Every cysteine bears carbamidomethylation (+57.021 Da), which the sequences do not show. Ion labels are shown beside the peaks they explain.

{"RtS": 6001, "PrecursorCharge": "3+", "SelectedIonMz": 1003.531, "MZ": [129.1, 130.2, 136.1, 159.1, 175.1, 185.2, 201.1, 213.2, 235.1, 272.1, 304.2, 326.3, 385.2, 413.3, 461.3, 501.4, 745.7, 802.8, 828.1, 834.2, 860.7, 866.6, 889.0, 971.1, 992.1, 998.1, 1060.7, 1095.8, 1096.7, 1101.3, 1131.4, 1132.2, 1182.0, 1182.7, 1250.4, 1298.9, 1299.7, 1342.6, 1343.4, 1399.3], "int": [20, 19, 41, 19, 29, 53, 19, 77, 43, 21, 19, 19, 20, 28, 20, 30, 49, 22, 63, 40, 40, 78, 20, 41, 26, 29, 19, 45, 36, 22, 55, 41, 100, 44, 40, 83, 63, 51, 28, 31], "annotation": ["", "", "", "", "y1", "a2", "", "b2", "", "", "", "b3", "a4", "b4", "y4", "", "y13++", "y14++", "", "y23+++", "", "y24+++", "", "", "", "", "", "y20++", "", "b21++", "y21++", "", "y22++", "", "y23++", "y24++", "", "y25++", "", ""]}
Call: VLISPHTAALNSAEDRLIADLFAENATR (very likely, 90%)
Elemental formula: C131H214N38O43
Theoretical neutral mass: 3007.5727 Da
Matched intensity: 54%
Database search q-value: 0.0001
Measured neutral mass: 3007.571 Da
Residues the ladder does not order: V1-L2, A9-E14, R16-L21, F22-E24, N25-T27

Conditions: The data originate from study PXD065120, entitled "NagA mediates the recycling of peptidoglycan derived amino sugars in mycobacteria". Material from Mycolicibacterium smegmatis was analysed. Recorded for this sample: material: whole cells; medium: Middlebrook 7H9; time: mid-exponential phase (OD600 0.8); genotype: nagA deletion mutant. The enzyme used for digestion was trypsin. The mass spectrometer was Orbitrap Fusion. Fragment m/z values are accurate only to about 0.5.